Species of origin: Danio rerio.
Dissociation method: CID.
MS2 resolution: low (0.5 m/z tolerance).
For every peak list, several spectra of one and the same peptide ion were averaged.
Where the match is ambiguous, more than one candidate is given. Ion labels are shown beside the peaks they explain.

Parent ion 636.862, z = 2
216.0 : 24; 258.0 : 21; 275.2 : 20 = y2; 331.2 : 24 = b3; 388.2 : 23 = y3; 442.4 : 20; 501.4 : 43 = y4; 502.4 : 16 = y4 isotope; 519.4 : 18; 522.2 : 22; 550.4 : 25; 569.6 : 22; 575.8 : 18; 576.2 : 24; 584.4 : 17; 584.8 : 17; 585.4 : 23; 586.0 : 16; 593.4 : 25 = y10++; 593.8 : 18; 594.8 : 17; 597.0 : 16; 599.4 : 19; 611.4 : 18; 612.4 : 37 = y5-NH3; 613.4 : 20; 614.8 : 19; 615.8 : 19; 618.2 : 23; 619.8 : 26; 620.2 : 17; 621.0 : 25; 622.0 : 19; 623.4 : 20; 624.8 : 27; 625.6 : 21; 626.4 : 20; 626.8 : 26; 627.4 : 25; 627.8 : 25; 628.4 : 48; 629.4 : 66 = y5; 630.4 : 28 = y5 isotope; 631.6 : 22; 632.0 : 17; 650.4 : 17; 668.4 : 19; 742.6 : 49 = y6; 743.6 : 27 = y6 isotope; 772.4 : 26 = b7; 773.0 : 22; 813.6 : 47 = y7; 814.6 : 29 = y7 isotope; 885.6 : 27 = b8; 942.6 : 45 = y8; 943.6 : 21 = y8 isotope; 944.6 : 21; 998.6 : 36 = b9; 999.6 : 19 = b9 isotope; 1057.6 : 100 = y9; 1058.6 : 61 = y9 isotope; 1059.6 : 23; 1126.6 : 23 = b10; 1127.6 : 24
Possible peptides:
1. SKDEALQLIQK: firm
Mods: none | Formula: C55H97N15O19 | Calculated mass: 1271.7085 Da | Intensity explained: 47%